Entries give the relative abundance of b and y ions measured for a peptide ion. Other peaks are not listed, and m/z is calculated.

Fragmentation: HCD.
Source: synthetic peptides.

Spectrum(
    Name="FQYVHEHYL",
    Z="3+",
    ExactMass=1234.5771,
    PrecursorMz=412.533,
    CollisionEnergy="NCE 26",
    mz=np.array([132.10, 276.13, 295.17, 349.67, 399.20, 432.22, 471.22, 480.73, 544.76, 561.27, 698.33, 797.39, 941.43]),
    intensity=np.array([6830, 6098, 6830, 6098, 3659, 2927, 5366, 9999, 4145, 3171, 9023, 2683, 2927]),
    assignment=["y1", "b2", "y2", "y5(2+)", "y6(2+)", "y3", "b7(2+)", "y7(2+)", "y8(2+)", "y4", "y5", "y6", "b7"]
)

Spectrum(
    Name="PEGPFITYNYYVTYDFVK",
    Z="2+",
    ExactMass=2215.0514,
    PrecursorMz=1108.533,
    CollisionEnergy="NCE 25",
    mz=np.array([227.10, 246.18, 284.12, 393.25, 508.28, 528.25, 641.33, 671.34, 772.39, 871.46, 905.44, 966.97, 995.49, 1019.48, 1034.52, 1197.58, 1311.63, 1345.61, 1444.68, 1474.69, 1575.74, 1688.82]),
    intensity=np.array([600, 500, 900, 1500, 700, 800, 6201, 600, 2300, 1400, 1200, 2300, 4399, 500, 2199, 1700, 2600, 600, 1800, 2700, 9999, 700]),
    assignment=["b2", "y2", "b3", "y3", "y4", "b5", "b6", "y5", "y6", "y7", "b8", "y15(2+)", "y16(2+)", "b9", "y8", "y9", "y10", "b11", "b12", "y11", "y12", "y13"]
)

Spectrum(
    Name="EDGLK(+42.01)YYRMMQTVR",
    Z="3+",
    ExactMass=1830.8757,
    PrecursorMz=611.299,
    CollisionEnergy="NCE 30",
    mz=np.array([175.12, 245.08, 302.10, 375.24, 461.24, 503.29, 542.77, 624.30, 634.33, 709.36, 765.37, 765.90, 794.41, 851.92, 1067.52]),
    intensity=np.array([500, 200, 200, 200, 1000, 500, 3200, 9999, 300, 7900, 400, 700, 3501, 1100, 100]),
    assignment=["y1", "b2", "b3", "y3", "y7(2+)", "y4", "y8(2+)", "y9(2+)", "y5", "y10(2+)", "y6", "y11(2+)", "y12(2+)", "y13(2+)", "b8"]
)

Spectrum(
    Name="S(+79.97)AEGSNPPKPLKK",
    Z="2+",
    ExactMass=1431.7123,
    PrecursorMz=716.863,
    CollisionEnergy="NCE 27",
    mz=np.array([147.11, 239.04, 275.21, 368.09, 425.11, 485.34, 504.81, 533.32, 597.85, 613.44, 626.18, 633.36, 710.49, 807.55, 921.59, 948.38, 1008.62, 1065.64, 1286.61]),
    intensity=np.array([1800, 400, 800, 1300, 900, 5000, 600, 5000, 3000, 500, 500, 3200, 1400, 9999, 1800, 800, 900, 1899, 1600]),
    assignment=["y1", "b2", "y2", "b3", "b4", "y4", "y9(2+)", "y10(2+)", "y11(2+)", "y5", "b6", "y12(2+)", "y6", "y7", "y8", "b9", "y9", "y10", "b12"]
)

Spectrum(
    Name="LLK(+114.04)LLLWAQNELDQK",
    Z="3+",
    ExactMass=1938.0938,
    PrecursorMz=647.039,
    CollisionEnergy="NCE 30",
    mz=np.array([147.11, 227.18, 275.17, 390.20, 469.31, 503.28, 582.40, 695.48, 746.37, 808.57, 874.43, 945.46, 994.64, 1131.54]),
    intensity=np.array([2500, 1899, 4499, 3701, 4899, 2400, 4599, 4499, 6498, 9599, 5898, 9999, 1899, 3401]),
    assignment=["y1", "b2", "y2", "y3", "b3", "y4", "b4", "b5", "y6", "b6", "y7", "y8", "b7", "y9"]
)